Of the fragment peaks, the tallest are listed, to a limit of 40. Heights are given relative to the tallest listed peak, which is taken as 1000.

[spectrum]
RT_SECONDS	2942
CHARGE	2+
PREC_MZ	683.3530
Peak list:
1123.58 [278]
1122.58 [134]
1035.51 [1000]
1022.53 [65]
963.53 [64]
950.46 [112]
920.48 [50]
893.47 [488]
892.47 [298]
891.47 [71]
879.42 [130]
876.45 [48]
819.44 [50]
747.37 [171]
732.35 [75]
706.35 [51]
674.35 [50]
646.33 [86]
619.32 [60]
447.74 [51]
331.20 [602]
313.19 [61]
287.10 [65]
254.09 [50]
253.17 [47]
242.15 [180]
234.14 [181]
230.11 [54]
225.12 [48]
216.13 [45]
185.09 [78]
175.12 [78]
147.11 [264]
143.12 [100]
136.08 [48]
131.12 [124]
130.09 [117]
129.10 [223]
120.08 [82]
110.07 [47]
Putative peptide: IRYE[+57.0215]SLTDPSK, long shot, 35% / [+57.0215]-IRYESLTDPSK, long shot, 30%
Observed mass: 1364.691 Da
Peaks accounted for for the first candidate: y1 at 147.11 | y2 at 234.14 | y3 at 331.20 | b4 at 619.32 | b5 at 706.35 | b6 at 819.44 | b7 at 920.48 | b8 at 1035.51 | y1-18 at 129.10 | y1-17 at 130.09 | y2-18 at 216.13 | y3-18 at 313.19 | b2-17 at 253.17 | precursor-18^2+ at 674.35 | PS internal at 185.09 | imm. Y at 136.08

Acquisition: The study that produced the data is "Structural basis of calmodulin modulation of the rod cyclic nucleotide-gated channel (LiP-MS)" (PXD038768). Source species: Bos taurus. Recorded for this sample: material: rod outer segment membranes. enzyme=trypsin. The fragmentation method was HCD, and the measurements were made on Orbitrap Exploris 480.